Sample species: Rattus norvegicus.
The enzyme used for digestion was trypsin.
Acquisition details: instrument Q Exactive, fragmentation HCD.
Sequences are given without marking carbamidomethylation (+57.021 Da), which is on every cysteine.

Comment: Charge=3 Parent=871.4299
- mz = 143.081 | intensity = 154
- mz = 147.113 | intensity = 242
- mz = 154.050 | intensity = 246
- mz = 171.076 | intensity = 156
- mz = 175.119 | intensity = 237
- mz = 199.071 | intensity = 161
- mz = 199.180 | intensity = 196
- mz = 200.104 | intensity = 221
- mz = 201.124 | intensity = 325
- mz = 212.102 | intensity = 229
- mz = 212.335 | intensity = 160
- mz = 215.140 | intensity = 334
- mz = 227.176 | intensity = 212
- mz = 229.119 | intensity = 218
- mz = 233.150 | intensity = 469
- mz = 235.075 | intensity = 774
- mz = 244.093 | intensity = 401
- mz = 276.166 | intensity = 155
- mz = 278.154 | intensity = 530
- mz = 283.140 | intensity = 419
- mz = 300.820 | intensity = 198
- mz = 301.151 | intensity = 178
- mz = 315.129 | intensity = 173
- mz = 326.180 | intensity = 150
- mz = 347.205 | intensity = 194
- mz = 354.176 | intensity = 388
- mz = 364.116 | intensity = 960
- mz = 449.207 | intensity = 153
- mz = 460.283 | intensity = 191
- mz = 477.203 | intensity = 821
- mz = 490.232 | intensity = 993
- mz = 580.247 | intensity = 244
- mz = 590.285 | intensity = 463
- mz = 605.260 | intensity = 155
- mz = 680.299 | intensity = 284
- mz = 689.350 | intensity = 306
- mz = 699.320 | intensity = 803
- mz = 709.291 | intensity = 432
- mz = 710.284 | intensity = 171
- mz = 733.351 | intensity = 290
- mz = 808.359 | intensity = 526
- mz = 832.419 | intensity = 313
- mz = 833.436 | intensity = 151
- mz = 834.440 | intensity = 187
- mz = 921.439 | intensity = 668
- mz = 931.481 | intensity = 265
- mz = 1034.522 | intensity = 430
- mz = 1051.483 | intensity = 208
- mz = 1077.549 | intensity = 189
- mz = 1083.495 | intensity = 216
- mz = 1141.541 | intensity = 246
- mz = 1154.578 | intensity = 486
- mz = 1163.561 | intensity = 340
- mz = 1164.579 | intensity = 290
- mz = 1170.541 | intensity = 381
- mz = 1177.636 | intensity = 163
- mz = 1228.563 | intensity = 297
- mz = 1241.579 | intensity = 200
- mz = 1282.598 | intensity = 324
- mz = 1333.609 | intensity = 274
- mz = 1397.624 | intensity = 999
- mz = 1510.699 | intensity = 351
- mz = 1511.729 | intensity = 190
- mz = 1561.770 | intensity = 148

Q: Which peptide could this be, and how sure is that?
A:
1) AAGTAPSGAHTEPWTFVVVKDPDMK | firm

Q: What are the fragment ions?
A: b_2 = 143.081, y_1 = 147.113, b_3 = 200.104, y_2 = 278.154, b_4-H2O = 283.140, b_4 = 301.151, b_5-H2O = 354.176, y_4 = 490.232, y_5 = 605.260, y_6 = 733.351, y_7 = 832.419, y_8 = 931.481, b_12 = 1051.483, y_10 = 1177.636
Probable co-eluting peptide: SM[+15.9949]ELLVEHQAQDILT, 2+, precursor 871.94. Ions: y_2 = 233.150, b_2 = 235.075, b_3 = 364.116, b_4 = 477.203, b_5 = 590.285, b_6 = 689.350